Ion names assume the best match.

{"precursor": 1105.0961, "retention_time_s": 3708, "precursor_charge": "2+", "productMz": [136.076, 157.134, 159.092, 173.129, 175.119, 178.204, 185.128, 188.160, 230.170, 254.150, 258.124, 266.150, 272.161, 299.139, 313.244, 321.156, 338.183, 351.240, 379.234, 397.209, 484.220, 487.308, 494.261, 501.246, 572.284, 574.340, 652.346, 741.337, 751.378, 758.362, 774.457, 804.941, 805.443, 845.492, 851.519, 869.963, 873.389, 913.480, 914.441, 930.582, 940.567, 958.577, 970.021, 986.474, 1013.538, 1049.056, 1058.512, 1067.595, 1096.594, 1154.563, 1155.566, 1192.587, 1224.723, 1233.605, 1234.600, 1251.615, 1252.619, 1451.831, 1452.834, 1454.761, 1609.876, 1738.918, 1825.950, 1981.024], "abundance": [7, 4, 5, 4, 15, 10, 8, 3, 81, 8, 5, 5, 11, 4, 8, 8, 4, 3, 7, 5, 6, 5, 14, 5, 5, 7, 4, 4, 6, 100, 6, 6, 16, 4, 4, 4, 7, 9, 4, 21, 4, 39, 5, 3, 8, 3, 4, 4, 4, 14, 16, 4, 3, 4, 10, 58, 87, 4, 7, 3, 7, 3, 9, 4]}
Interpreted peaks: {"175.119": "y1", "338.183": "y2", "501.246": "y3", "572.284": "y4", "758.362": "y5", "873.389": "y6", "986.474": "y7", "1154.563": "y9", "1251.615": "y10", "804.941": "y11++", "185.128": "b2", "272.161": "b3", "958.577": "b7", "1451.831": "b12", "321.156": "y2-NH3", "484.220": "y3-NH3", "741.337": "y5-NH3", "1233.605": "y10-H2O", "1234.600": "y10-NH3", "254.150": "b3-H2O", "940.567": "b7-H2O", "157.134": "a2", "930.582": "a7", "1096.594": "parent-NH3++", "258.124": "internal WA", "266.150": "internal PPA", "379.234": "internal PPAI", "397.209": "internal PAID", "487.308": "internal EK(+229.16)", "494.261": "internal PPAID", "574.340": "internal SEK(+229.16)", "136.076": "Y immonium", "159.092": "W immonium", "230.170": "whole tag", "1155.566": "y9 isotope", "1252.619": "y10 isotope", "1452.834": "b12 isotope"}
First choice: LASLSEK(+229.16)PPAIDWAYYR (99%)
PTMs: a TMT 6/10/11-plex tag on K7; Error: -0.2 ppm; Protein's organism: Mus musculus; Neutral mass: 2208.178 Da; Order not shown by the fragments: L1-A2, L4-E6, P9-A10

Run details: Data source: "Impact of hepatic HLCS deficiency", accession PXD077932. Sampled organism(s): Mus musculus. Recorded for this sample: run type: fraction series; material: liver; genotype: Hlcs floxed; time: 24 h fasted; tmt mix: eGFP-injected control and iCre-injected Hlcs liver knockout; fraction: 5. Peptides were generated by digestion with trypsin. Spectra were acquired by HCD fragmentation; the instrument was Orbitrap Fusion Lumos.